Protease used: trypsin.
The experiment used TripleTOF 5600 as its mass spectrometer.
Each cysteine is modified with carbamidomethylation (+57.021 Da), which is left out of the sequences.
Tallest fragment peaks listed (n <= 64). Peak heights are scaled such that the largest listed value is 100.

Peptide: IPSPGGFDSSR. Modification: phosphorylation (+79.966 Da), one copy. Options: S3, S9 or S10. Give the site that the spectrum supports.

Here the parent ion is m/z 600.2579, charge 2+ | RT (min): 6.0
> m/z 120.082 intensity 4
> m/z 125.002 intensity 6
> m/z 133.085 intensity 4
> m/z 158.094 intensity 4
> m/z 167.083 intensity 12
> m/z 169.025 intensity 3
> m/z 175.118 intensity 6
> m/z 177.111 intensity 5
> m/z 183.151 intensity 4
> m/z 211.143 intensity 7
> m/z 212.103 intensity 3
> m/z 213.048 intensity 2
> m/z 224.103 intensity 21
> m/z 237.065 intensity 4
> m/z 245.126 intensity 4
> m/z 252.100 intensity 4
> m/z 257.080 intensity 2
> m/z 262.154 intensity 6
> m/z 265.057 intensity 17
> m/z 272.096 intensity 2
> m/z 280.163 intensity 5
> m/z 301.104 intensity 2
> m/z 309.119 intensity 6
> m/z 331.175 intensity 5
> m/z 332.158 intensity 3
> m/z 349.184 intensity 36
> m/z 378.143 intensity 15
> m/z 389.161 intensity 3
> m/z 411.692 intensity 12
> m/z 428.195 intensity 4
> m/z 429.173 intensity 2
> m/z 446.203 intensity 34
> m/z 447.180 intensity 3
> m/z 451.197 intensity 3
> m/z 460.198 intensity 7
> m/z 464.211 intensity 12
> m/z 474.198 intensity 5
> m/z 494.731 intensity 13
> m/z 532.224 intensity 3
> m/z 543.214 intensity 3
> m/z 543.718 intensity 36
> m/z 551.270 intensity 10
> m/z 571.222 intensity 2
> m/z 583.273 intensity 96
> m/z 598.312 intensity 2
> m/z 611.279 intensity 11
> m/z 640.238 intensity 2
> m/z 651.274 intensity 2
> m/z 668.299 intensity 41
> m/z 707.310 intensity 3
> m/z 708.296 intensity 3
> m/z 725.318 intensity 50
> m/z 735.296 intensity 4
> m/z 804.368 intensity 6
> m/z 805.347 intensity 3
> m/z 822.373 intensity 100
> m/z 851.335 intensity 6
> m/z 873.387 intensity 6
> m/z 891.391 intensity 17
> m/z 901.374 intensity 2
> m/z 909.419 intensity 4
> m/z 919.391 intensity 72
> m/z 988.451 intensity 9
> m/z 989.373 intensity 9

Position of the modification: S3. Written out: IPS(+79.97)PGGFDSSR. It is S3, and not S9, that fits y6 at 668.299, y7 at 725.318 and y8 at 822.373. For y6 at 668.299, y7 at 725.318 and y8 at 822.373, S3 gives a match and placement on S10 gives none.

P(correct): 99%
Annotated peaks: 120.082 imm. F; 158.094 y1-NH3; 175.118 y1; 183.151 a2; 211.143 b2; 212.103 int(PGG); 237.065 int(PS(+79.97)-CO); 245.126 y2-NH3; 262.154 y2; 265.057 int(PS(+79.97)); 280.163 b3-H3PO4; 331.175 y3-H2O; 332.158 y3-NH3; 349.184 y3; 378.143 b3; 411.692 y8(2+); 446.203 y4-H2O; 447.180 y4-NH3; 464.211 y4; 474.198 int(PGGFD); 494.731 y10-H3PO4(2+); 532.224 b5; 543.718 y10(2+); 551.270 parent-H3PO4(2+); 571.222 b6-H2O; 611.279 y5; 651.274 y6-NH3; 668.299 y6; 707.310 y7-H2O; 708.296 y7-NH3; 725.318 y7; 804.368 y8-H2O; 805.347 y8-NH3; 822.373 y8; 851.335 b8; 891.391 y9-H3PO4; 988.451 y10-H3PO4; 989.373 y9